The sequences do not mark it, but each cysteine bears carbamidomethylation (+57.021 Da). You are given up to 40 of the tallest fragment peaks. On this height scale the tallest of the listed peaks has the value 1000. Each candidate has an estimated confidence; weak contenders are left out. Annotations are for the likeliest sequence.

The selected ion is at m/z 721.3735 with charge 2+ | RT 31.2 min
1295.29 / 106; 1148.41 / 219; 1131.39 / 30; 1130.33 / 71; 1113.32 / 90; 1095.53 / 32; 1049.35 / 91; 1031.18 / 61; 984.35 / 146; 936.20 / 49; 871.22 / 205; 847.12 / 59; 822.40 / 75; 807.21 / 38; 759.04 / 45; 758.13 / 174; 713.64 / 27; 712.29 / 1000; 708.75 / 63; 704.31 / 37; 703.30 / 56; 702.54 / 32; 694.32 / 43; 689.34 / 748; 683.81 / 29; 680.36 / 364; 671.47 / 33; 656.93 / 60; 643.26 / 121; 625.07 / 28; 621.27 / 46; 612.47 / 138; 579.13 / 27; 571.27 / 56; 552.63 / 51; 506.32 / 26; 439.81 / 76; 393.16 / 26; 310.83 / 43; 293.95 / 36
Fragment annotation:
- y_2, 293.95
- y_3, 393.16
- y_5, 643.26
- y_6, 758.13
- y_7, 871.22
- y_8, 984.35
- y_9, 1113.32
- y_10++, 621.27
- b_8, 936.20
- b_9, 1049.35
- b_10, 1148.41
- b_11, 1295.29
- y_5-H2O, 625.07
- y_9-H2O, 1095.53
- b_3-H2O, 310.83
- b_10-H2O, 1130.33
- parent-H2O++, 712.29
- y_6 M+1, 759.04
ID: EAQELIDHLVM(ox)K - 99%
Modified residues: oxidation on M11
Chemical formula: C62H104N16O21S
Calculated mass: 1440.7283 Da
Explained intensity: 54%
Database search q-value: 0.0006
Precursor neutral mass: 1440.732 Da

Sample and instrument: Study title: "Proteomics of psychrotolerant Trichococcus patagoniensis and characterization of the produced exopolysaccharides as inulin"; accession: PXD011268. The sample under study is from Trichococcus patagoniensis. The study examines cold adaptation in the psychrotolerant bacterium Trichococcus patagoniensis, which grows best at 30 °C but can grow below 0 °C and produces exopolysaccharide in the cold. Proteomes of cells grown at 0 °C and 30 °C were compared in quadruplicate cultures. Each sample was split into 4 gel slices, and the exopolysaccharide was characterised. Sample conditions: strain: DSM 18806T; material: cells; treatment: growth at 30 °C; extract: French press lysate, in-gel tryptic digest; fraction: gel slice a. Enzymatic digestion was performed using trypsin. The fragmentation method was CID, and the measurements were made on LTQ Orbitrap. Fragment m/z values are accurate only to about 0.5.